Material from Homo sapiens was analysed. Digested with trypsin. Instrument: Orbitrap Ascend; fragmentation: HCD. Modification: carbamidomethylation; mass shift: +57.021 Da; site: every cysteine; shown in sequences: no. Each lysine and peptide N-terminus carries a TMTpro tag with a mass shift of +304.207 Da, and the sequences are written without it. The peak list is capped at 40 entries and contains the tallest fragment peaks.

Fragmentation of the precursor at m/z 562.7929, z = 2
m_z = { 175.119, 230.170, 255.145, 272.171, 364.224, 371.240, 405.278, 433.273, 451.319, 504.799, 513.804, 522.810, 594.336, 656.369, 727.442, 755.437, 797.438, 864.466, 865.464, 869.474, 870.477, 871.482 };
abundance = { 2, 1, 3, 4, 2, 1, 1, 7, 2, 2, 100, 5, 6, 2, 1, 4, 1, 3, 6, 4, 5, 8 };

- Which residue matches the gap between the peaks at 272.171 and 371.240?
  Gap of 99.069 observed, consistent with residue mass 99.068 for valine (V).

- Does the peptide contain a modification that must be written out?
  Yes, specifically phosphorylation on S4.

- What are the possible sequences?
  QPGS[Phospho]VPR [99%]

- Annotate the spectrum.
  513.804: p-H3PO4^2 | 433.273: b1 | 594.336: y6-H3PO4 | 272.171: y2 | 755.437: b5-H3PO4 | 255.145: y2-NH3 | 175.119: y1 | 656.369: b4-H3PO4 | 371.240: y3 | 405.278: a1

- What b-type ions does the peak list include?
  b1.

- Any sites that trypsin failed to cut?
  It has none.

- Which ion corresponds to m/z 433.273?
  m/z 433.273, ion b1, the first residue (Q), charge 1+.